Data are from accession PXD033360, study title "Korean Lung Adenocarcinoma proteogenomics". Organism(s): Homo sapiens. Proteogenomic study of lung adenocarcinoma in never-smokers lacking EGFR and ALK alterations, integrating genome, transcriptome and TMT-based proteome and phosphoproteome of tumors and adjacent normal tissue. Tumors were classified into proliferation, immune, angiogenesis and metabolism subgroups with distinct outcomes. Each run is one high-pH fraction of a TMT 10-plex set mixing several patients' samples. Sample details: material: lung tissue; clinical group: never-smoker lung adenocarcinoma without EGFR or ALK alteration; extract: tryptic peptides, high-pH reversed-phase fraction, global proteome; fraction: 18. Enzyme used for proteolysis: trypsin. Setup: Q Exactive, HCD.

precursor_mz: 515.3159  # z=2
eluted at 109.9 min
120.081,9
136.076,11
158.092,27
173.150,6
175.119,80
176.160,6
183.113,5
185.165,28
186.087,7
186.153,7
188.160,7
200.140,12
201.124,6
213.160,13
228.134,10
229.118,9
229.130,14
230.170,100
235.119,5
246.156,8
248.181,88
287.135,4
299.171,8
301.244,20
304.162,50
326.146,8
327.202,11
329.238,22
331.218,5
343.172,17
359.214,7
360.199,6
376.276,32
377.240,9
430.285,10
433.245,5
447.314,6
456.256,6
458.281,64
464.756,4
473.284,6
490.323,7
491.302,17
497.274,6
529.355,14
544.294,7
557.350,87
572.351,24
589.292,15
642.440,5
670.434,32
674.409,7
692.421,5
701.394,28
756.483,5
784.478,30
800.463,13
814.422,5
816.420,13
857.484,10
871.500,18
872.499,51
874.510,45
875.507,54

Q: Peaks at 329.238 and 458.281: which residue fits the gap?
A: The step is 129.043; glutamate (E) has residue mass 129.043 and matches it.

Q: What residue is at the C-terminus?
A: That is arginine (R).

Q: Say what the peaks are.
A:
175.119  y1 +R
246.156  y2 +A
360.199  y3 +N
473.284  y4 +I
572.351  y5 +V
701.394  y6 +E
329.238  b1 +[+229.1629]-V
458.281  b2 +E
557.350  b3 +V
670.434  b4 +I
784.478  b5 +N
158.092  y1-NH3
229.130  y2-NH3
343.172  y3-NH3
456.256  y4-NH3
301.244  a1
430.285  a2
529.355  a3
642.440  a4
756.483  a5
299.171  INA internal
327.202  VIN internal
230.170  cleaved tag

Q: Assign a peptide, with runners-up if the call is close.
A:
- [+229.1629]-VEVINAR [almost certain, 99%]

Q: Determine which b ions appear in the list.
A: b1, b2, b3, b4 and b5.

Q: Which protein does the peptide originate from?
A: Glutathione hydrolase 5 proenzyme (GGT5, P36269), residues 104 to 110.

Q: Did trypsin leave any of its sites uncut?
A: Count: 0.

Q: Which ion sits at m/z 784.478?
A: m/z 784.478 is b5: the first 5 residues (VEVIN), charge 1+.